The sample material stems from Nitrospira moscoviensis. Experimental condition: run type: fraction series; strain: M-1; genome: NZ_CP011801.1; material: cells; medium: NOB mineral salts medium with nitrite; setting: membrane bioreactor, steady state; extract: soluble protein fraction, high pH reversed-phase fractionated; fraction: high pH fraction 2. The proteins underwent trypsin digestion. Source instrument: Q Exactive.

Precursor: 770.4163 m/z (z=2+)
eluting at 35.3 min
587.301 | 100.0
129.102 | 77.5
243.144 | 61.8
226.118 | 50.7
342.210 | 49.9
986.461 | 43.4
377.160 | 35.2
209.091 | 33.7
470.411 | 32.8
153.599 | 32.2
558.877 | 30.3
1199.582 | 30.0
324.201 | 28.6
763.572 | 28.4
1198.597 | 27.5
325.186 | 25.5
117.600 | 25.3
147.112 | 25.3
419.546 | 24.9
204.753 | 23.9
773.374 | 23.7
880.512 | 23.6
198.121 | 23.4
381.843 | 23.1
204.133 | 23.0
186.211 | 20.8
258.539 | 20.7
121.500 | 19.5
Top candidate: NKVVLVNGEPLDDK (99%)
Elemental formula: C67H114N18O23; Monoisotopic mass: 1538.8304 Da; Precursor error: -8.0 ppm; Intensity explained: 54%; Species: Nitrospira moscoviensis; Residues the ladder does not order: N1-K2, V4-L5, V6-N7, G8-E9, P10-L11
What each peak is: y1-H2O 129.102; y1 147.112; b2-NH3 226.118; b2 243.144; b3-H2O 324.201; b3-NH3 325.186; b3 342.210; y3 377.160; y5 587.301; y7 773.374; y9 986.461